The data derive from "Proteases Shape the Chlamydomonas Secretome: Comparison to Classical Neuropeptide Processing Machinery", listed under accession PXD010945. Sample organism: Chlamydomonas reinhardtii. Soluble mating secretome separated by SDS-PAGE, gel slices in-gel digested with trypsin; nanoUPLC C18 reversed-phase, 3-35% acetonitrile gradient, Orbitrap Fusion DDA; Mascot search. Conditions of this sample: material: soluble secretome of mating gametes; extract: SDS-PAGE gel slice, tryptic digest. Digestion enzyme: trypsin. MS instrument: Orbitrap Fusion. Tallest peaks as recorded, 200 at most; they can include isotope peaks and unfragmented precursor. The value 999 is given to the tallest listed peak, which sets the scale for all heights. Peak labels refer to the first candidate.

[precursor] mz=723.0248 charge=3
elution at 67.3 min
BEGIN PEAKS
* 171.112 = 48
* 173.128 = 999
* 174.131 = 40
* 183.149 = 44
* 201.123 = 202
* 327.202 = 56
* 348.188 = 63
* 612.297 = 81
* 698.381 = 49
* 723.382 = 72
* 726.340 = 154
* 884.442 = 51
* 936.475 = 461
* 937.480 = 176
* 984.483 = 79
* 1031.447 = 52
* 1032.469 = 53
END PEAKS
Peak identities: 348.188 -> y3 | 612.297 -> y5 | 726.340 -> y6 | 936.475 -> y8 | 201.123 -> b2 | 173.128 -> a2 | 327.202 -> internal PTK | 174.131 -> a2 13C | 937.480 -> y8 13C
Sequence: TVPTKLEEGEM(ox)PLNTYSNK, very likely, 90%
Mods: oxidation on M11
Chemical formula: C93H151N23O34S
Calculated mass: 2166.0515 Da
Bonds covered: 5 of 18
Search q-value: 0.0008
Precursor neutral mass: 2166.053 Da
Residues whose order the peaks leave open: T1-V2, P3-M11, P12-L13, T15-Y16, S17-K19